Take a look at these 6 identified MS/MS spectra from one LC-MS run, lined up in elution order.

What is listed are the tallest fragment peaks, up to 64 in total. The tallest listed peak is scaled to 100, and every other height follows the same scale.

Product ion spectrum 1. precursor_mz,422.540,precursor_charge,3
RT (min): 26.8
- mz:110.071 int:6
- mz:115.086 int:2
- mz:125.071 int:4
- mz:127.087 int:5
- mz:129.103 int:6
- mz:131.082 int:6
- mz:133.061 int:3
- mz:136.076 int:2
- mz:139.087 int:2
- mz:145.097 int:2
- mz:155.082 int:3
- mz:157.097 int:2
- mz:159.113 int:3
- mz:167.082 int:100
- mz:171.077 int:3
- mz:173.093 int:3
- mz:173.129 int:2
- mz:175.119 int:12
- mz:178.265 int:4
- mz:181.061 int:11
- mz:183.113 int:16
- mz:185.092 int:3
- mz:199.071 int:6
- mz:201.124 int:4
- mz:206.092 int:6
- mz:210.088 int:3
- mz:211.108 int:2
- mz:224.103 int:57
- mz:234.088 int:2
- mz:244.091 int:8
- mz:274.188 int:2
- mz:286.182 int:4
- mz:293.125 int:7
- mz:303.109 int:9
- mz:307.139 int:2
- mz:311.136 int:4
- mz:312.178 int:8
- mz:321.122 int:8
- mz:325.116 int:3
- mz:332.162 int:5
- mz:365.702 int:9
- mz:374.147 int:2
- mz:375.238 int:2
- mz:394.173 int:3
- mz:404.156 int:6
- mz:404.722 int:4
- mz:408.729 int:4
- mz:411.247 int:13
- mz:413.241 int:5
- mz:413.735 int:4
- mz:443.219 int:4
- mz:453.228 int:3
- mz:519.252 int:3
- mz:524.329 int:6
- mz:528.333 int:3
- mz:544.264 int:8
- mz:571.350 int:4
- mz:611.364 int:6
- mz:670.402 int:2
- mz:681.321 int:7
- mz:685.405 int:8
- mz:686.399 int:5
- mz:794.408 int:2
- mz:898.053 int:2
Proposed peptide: EVDQIHTHMR
Certainty: 0.90
Lower-ranked matches: none
Peak identities:
- mz:110.071 int:6 (H immonium)
- mz:115.086 int:2 (n/a)
- mz:125.071 int:4 (n/a)
- mz:127.087 int:5 (n/a)
- mz:129.103 int:6 (n/a)
- mz:131.082 int:6 (n/a)
- mz:133.061 int:3 (n/a)
- mz:136.076 int:2 (n/a)
- mz:139.087 int:2 (n/a)
- mz:145.097 int:2 (n/a)
- mz:155.082 int:3 (n/a)
- mz:157.097 int:2 (n/a)
- mz:159.113 int:3 (n/a)
- mz:167.082 int:100 (n/a)
- mz:171.077 int:3 (n/a)
- mz:173.093 int:3 (n/a)
- mz:173.129 int:2 (n/a)
- mz:175.119 int:12 (y1)
- mz:178.265 int:4 (n/a)
- mz:181.061 int:11 (n/a)
- mz:183.113 int:16 (n/a)
- mz:185.092 int:3 (n/a)
- mz:199.071 int:6 (n/a)
- mz:201.124 int:4 (a2)
- mz:206.092 int:6 (n/a)
- mz:210.088 int:3 (n/a)
- mz:211.108 int:2 (b2-H2O)
- mz:224.103 int:57 (n/a)
- mz:234.088 int:2 (n/a)
- mz:244.091 int:8 (n/a)
- mz:274.188 int:2 (n/a)
- mz:286.182 int:4 (n/a)
- mz:293.125 int:7 (n/a)
- mz:303.109 int:9 (n/a)
- mz:307.139 int:2 (n/a)
- mz:311.136 int:4 (n/a)
- mz:312.178 int:8 (n/a)
- mz:321.122 int:8 (n/a)
- mz:325.116 int:3 (n/a)
- mz:332.162 int:5 (y5-H2O^2)
- mz:365.702 int:9 (n/a)
- mz:374.147 int:2 (n/a)
- mz:375.238 int:2 (n/a)
- mz:394.173 int:3 (n/a)
- mz:404.156 int:6 (n/a)
- mz:404.722 int:4 (n/a)
- mz:408.729 int:4 (n/a)
- mz:411.247 int:13 (n/a)
- mz:413.241 int:5 (n/a)
- mz:413.735 int:4 (n/a)
- mz:443.219 int:4 (y3)
- mz:453.228 int:3 (y7-NH3^2)
- mz:519.252 int:3 (y8^2)
- mz:524.329 int:6 (n/a)
- mz:528.333 int:3 (n/a)
- mz:544.264 int:8 (y4)
- mz:571.350 int:4 (n/a)
- mz:611.364 int:6 (n/a)
- mz:670.402 int:2 (n/a)
- mz:681.321 int:7 (y5)
- mz:685.405 int:8 (n/a)
- mz:686.399 int:5 (n/a)
- mz:794.408 int:2 (y6)
- mz:898.053 int:2 (n/a)

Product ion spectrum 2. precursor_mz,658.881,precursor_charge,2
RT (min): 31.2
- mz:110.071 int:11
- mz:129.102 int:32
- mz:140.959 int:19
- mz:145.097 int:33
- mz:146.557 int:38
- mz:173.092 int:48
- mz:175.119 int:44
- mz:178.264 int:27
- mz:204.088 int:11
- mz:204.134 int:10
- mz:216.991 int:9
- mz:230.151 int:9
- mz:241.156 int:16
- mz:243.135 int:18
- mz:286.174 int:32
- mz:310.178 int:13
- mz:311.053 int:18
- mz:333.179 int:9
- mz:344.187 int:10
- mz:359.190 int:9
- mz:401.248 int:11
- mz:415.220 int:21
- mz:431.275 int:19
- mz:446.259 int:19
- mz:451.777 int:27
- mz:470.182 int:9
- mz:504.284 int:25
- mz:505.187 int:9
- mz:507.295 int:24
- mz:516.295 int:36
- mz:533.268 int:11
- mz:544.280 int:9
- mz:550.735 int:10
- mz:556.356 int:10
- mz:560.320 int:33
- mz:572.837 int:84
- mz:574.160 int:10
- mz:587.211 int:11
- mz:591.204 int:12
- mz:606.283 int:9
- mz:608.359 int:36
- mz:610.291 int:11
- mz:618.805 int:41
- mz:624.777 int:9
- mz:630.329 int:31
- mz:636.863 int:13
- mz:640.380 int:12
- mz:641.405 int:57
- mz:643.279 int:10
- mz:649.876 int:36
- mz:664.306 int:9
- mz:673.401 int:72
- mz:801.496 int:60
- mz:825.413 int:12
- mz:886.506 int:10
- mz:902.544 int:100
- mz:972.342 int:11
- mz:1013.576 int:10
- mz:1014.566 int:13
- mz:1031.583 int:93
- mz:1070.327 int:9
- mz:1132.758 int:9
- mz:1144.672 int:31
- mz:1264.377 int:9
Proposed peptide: TAIETKLEQKR
Certainty: 0.99
Lower-ranked matches: none
Peak identities:
- mz:110.071 int:11 (n/a)
- mz:129.102 int:32 (n/a)
- mz:140.959 int:19 (n/a)
- mz:145.097 int:33 (a2)
- mz:146.557 int:38 (n/a)
- mz:173.092 int:48 (b2)
- mz:175.119 int:44 (y1)
- mz:178.264 int:27 (n/a)
- mz:204.088 int:11 (n/a)
- mz:204.134 int:10 (n/a)
- mz:216.991 int:9 (n/a)
- mz:230.151 int:9 (int. TK)
- mz:241.156 int:16 (n/a)
- mz:243.135 int:18 (int. IE)
- mz:286.174 int:32 (b3)
- mz:310.178 int:13 (n/a)
- mz:311.053 int:18 (n/a)
- mz:333.179 int:9 (n/a)
- mz:344.187 int:10 (n/a)
- mz:359.190 int:9 (n/a)
- mz:401.248 int:11 (y6^2)
- mz:415.220 int:21 (b4)
- mz:431.275 int:19 (y3)
- mz:446.259 int:19 (n/a)
- mz:451.777 int:27 (y7^2)
- mz:470.182 int:9 (n/a)
- mz:504.284 int:25 (n/a)
- mz:505.187 int:9 (n/a)
- mz:507.295 int:24 (y8-H2O^2)
- mz:516.295 int:36 (y8^2)
- mz:533.268 int:11 (n/a)
- mz:544.280 int:9 (n/a)
- mz:550.735 int:10 (n/a)
- mz:556.356 int:10 (n/a)
- mz:560.320 int:33 (y4)
- mz:572.837 int:84 (y9^2)
- mz:574.160 int:10 (n/a)
- mz:587.211 int:11 (n/a)
- mz:591.204 int:12 (n/a)
- mz:606.283 int:9 (n/a)
- mz:608.359 int:36 (y10^2)
- mz:610.291 int:11 (n/a)
- mz:618.805 int:41 (n/a)
- mz:624.777 int:9 (n/a)
- mz:630.329 int:31 (n/a)
- mz:636.863 int:13 (n/a)
- mz:640.380 int:12 (n/a)
- mz:641.405 int:57 (n/a)
- mz:643.279 int:10 (n/a)
- mz:649.876 int:36 (p-H2O^2)
- mz:664.306 int:9 (n/a)
- mz:673.401 int:72 (y5)
- mz:801.496 int:60 (y6)
- mz:825.413 int:12 (n/a)
- mz:886.506 int:10 (b8)
- mz:902.544 int:100 (y7)
- mz:972.342 int:11 (n/a)
- mz:1013.576 int:10 (y8-H2O)
- mz:1014.566 int:13 (b9)
- mz:1031.583 int:93 (y8)
- mz:1070.327 int:9 (n/a)
- mz:1132.758 int:9 (n/a)
- mz:1144.672 int:31 (y9)
- mz:1264.377 int:9 (n/a)

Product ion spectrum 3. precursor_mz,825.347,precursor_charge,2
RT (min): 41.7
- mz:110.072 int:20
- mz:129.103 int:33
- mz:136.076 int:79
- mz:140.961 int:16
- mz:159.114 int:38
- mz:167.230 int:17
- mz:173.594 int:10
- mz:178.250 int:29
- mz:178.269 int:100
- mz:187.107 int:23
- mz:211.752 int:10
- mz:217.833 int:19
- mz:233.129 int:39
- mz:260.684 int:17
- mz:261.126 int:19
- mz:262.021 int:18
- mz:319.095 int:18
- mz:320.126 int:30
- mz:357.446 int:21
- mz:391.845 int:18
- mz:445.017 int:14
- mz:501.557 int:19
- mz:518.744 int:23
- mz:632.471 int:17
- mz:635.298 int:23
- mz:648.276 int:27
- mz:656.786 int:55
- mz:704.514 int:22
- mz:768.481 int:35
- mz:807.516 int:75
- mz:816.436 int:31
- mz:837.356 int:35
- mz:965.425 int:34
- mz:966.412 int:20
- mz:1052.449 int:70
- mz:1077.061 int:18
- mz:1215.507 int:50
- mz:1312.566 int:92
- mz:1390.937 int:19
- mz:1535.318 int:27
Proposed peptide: SSYPYSQSDQSMNR
Certainty: 0.90
Lower-ranked matches: none
Peak identities:
- mz:110.072 int:20 (n/a)
- mz:129.103 int:33 (n/a)
- mz:136.076 int:79 (Y immonium)
- mz:140.961 int:16 (n/a)
- mz:159.114 int:38 (n/a)
- mz:167.230 int:17 (n/a)
- mz:173.594 int:10 (n/a)
- mz:178.250 int:29 (n/a)
- mz:178.269 int:100 (n/a)
- mz:187.107 int:23 (n/a)
- mz:211.752 int:10 (n/a)
- mz:217.833 int:19 (n/a)
- mz:233.129 int:39 (n/a)
- mz:260.684 int:17 (n/a)
- mz:261.126 int:19 (n/a)
- mz:262.021 int:18 (n/a)
- mz:319.095 int:18 (n/a)
- mz:320.126 int:30 (b3-H2O)
- mz:357.446 int:21 (n/a)
- mz:391.845 int:18 (n/a)
- mz:445.017 int:14 (n/a)
- mz:501.557 int:19 (n/a)
- mz:518.744 int:23 (n/a)
- mz:632.471 int:17 (n/a)
- mz:635.298 int:23 (y5)
- mz:648.276 int:27 (y11-NH3^2)
- mz:656.786 int:55 (y11^2)
- mz:704.514 int:22 (n/a)
- mz:768.481 int:35 (n/a)
- mz:807.516 int:75 (n/a)
- mz:816.436 int:31 (n/a)
- mz:837.356 int:35 (y7)
- mz:965.425 int:34 (y8)
- mz:966.412 int:20 (n/a)
- mz:1052.449 int:70 (y9)
- mz:1077.061 int:18 (n/a)
- mz:1215.507 int:50 (y10)
- mz:1312.566 int:92 (y11)
- mz:1390.937 int:19 (n/a)
- mz:1535.318 int:27 (n/a)

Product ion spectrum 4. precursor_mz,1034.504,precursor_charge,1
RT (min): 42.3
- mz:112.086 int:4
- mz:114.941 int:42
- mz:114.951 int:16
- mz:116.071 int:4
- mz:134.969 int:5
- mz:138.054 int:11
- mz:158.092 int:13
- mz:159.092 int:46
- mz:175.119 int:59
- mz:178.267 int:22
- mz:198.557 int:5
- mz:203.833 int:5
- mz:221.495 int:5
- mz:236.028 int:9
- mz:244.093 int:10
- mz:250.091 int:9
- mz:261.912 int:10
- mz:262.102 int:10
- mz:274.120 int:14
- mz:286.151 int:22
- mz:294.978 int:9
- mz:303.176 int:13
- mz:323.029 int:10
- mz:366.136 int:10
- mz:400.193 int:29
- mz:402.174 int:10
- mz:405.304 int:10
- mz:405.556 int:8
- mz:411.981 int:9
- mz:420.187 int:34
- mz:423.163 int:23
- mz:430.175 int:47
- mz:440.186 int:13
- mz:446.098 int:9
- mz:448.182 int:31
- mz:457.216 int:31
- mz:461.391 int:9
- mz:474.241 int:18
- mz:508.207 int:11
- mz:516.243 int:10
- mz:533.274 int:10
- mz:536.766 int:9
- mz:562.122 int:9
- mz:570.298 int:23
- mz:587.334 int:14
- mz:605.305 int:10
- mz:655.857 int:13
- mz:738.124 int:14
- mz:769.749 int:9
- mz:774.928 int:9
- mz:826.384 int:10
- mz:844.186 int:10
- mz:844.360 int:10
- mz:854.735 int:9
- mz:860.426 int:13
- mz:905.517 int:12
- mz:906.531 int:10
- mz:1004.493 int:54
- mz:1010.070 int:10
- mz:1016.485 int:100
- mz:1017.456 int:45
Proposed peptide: SSSWIGNQR
Certainty: 0.99
Lower-ranked matches: none
Peak identities:
- mz:112.086 int:4 (R-NH3 immonium)
- mz:114.941 int:42 (n/a)
- mz:114.951 int:16 (n/a)
- mz:116.071 int:4 (n/a)
- mz:134.969 int:5 (n/a)
- mz:138.054 int:11 (n/a)
- mz:158.092 int:13 (n/a)
- mz:159.092 int:46 (W immonium)
- mz:175.119 int:59 (y1)
- mz:178.267 int:22 (n/a)
- mz:198.557 int:5 (n/a)
- mz:203.833 int:5 (n/a)
- mz:221.495 int:5 (n/a)
- mz:236.028 int:9 (n/a)
- mz:244.093 int:10 (n/a)
- mz:250.091 int:9 (n/a)
- mz:261.912 int:10 (n/a)
- mz:262.102 int:10 (b3)
- mz:274.120 int:14 (int. SW)
- mz:286.151 int:22 (n/a)
- mz:294.978 int:9 (n/a)
- mz:303.176 int:13 (y2)
- mz:323.029 int:10 (n/a)
- mz:366.136 int:10 (n/a)
- mz:400.193 int:29 (n/a)
- mz:402.174 int:10 (n/a)
- mz:405.304 int:10 (n/a)
- mz:405.556 int:8 (n/a)
- mz:411.981 int:9 (n/a)
- mz:420.187 int:34 (a4)
- mz:423.163 int:23 (n/a)
- mz:430.175 int:47 (b4-H2O)
- mz:440.186 int:13 (n/a)
- mz:446.098 int:9 (n/a)
- mz:448.182 int:31 (b4)
- mz:457.216 int:31 (y4-NH3)
- mz:461.391 int:9 (n/a)
- mz:474.241 int:18 (y4)
- mz:508.207 int:11 (n/a)
- mz:516.243 int:10 (n/a)
- mz:533.274 int:10 (n/a)
- mz:536.766 int:9 (n/a)
- mz:562.122 int:9 (n/a)
- mz:570.298 int:23 (y5-NH3)
- mz:587.334 int:14 (y5)
- mz:605.305 int:10 (n/a)
- mz:655.857 int:13 (n/a)
- mz:738.124 int:14 (n/a)
- mz:769.749 int:9 (n/a)
- mz:774.928 int:9 (n/a)
- mz:826.384 int:10 (n/a)
- mz:844.186 int:10 (n/a)
- mz:844.360 int:10 (n/a)
- mz:854.735 int:9 (n/a)
- mz:860.426 int:13 (y7)
- mz:905.517 int:12 (n/a)
- mz:906.531 int:10 (n/a)
- mz:1004.493 int:54 (n/a)
- mz:1010.070 int:10 (n/a)
- mz:1016.485 int:100 (p-H2O)
- mz:1017.456 int:45 (p-NH3)

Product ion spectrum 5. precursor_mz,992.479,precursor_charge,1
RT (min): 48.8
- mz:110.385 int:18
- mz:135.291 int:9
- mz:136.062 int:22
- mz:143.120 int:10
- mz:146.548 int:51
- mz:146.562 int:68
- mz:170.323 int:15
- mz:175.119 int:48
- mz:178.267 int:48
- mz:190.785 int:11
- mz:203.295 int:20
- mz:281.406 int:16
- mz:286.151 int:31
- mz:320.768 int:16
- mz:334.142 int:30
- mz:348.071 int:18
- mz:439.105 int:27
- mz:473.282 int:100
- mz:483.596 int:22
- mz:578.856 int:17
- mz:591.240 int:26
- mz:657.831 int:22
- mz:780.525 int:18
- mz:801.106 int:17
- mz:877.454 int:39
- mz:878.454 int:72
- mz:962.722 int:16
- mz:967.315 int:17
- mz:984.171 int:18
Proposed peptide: DAFADAVQR
Certainty: 0.98
Lower-ranked matches: none
Peak identities:
- mz:110.385 int:18 (n/a)
- mz:135.291 int:9 (n/a)
- mz:136.062 int:22 (n/a)
- mz:143.120 int:10 (n/a)
- mz:146.548 int:51 (n/a)
- mz:146.562 int:68 (n/a)
- mz:170.323 int:15 (n/a)
- mz:175.119 int:48 (y1)
- mz:178.267 int:48 (n/a)
- mz:190.785 int:11 (n/a)
- mz:203.295 int:20 (n/a)
- mz:281.406 int:16 (n/a)
- mz:286.151 int:31 (n/a)
- mz:320.768 int:16 (n/a)
- mz:334.142 int:30 (b3)
- mz:348.071 int:18 (n/a)
- mz:439.105 int:27 (n/a)
- mz:473.282 int:100 (y4)
- mz:483.596 int:22 (n/a)
- mz:578.856 int:17 (n/a)
- mz:591.240 int:26 (b6)
- mz:657.831 int:22 (n/a)
- mz:780.525 int:18 (n/a)
- mz:801.106 int:17 (n/a)
- mz:877.454 int:39 (y8)
- mz:878.454 int:72 (n/a)
- mz:962.722 int:16 (n/a)
- mz:967.315 int:17 (n/a)
- mz:984.171 int:18 (n/a)

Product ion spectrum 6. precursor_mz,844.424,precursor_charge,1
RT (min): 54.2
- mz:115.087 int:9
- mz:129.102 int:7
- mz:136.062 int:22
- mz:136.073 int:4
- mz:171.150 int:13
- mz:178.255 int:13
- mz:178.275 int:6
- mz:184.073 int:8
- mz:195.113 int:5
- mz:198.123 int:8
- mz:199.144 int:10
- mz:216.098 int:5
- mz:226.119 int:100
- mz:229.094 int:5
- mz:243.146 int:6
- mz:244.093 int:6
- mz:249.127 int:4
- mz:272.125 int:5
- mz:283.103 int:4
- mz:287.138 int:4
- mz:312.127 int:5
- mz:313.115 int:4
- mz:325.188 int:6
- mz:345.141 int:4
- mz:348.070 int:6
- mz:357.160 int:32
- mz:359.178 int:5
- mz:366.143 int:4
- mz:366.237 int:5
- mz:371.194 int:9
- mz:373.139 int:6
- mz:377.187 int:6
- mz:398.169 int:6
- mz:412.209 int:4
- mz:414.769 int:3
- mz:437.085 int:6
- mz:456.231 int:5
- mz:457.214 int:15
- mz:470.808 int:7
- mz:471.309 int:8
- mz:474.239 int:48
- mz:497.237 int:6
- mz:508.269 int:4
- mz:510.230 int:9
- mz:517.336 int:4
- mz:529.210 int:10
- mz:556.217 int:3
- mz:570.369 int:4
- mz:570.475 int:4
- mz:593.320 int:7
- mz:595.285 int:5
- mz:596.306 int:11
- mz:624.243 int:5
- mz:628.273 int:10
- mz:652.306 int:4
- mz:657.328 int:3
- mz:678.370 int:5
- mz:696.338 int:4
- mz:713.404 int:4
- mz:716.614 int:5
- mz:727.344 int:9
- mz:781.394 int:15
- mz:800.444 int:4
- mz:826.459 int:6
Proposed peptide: VVGDPQMV
Certainty: 0.99
Lower-ranked matches: none
Peak identities:
- mz:115.087 int:9 (n/a)
- mz:129.102 int:7 (n/a)
- mz:136.062 int:22 (n/a)
- mz:136.073 int:4 (n/a)
- mz:171.150 int:13 (a2)
- mz:178.255 int:13 (n/a)
- mz:178.275 int:6 (n/a)
- mz:184.073 int:8 (n/a)
- mz:195.113 int:5 (n/a)
- mz:198.123 int:8 (n/a)
- mz:199.144 int:10 (b2)
- mz:216.098 int:5 (n/a)
- mz:226.119 int:100 (n/a)
- mz:229.094 int:5 (n/a)
- mz:243.146 int:6 (n/a)
- mz:244.093 int:6 (n/a)
- mz:249.127 int:4 (y2)
- mz:272.125 int:5 (int. VGD)
- mz:283.103 int:4 (n/a)
- mz:287.138 int:4 (n/a)
- mz:312.127 int:5 (n/a)
- mz:313.115 int:4 (n/a)
- mz:325.188 int:6 (n/a)
- mz:345.141 int:4 (n/a)
- mz:348.070 int:6 (n/a)
- mz:357.160 int:32 (int. PQM)
- mz:359.178 int:5 (y3-H2O)
- mz:366.143 int:4 (n/a)
- mz:366.237 int:5 (n/a)
- mz:371.194 int:9 (b4)
- mz:373.139 int:6 (n/a)
- mz:377.187 int:6 (y3)
- mz:398.169 int:6 (int. GDPQ)
- mz:412.209 int:4 (n/a)
- mz:414.769 int:3 (n/a)
- mz:437.085 int:6 (n/a)
- mz:456.231 int:5 (y4-H2O)
- mz:457.214 int:15 (y4-NH3)
- mz:470.808 int:7 (n/a)
- mz:471.309 int:8 (n/a)
- mz:474.239 int:48 (y4)
- mz:497.237 int:6 (n/a)
- mz:508.269 int:4 (n/a)
- mz:510.230 int:9 (n/a)
- mz:517.336 int:4 (n/a)
- mz:529.210 int:10 (n/a)
- mz:556.217 int:3 (n/a)
- mz:570.369 int:4 (n/a)
- mz:570.475 int:4 (n/a)
- mz:593.320 int:7 (n/a)
- mz:595.285 int:5 (n/a)
- mz:596.306 int:11 (b6)
- mz:624.243 int:5 (n/a)
- mz:628.273 int:10 (y6-H2O)
- mz:652.306 int:4 (n/a)
- mz:657.328 int:3 (n/a)
- mz:678.370 int:5 (n/a)
- mz:696.338 int:4 (n/a)
- mz:713.404 int:4 (n/a)
- mz:716.614 int:5 (n/a)
- mz:727.344 int:9 (b7)
- mz:781.394 int:15 (n/a)
- mz:800.444 int:4 (n/a)
- mz:826.459 int:6 (n/a)

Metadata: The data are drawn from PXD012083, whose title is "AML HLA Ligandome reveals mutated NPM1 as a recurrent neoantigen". This sample is of Homo sapiens origin. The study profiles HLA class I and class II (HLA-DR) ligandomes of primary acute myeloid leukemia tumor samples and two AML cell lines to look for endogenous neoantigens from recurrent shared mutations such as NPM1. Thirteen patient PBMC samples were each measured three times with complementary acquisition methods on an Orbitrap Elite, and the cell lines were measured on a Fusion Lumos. Cell lysis, HLA class I capture with W6/32 or HLA-DR capture with L243 on Protein A Sepharose, acetic acid elution, MWCO filtration, C18 StageTip desalting; nanoLC-MS/MS on in-house C18 columns, Orbitrap Elite (patients) or Fusion Lumos (cell lines). Recorded for this sample: clinical group: acute myeloid leukemia; extract: HLA-bound peptides (immunoprecipitation). Which protease was used? None; the peptides were measured undigested. The fragmentation method was HCD.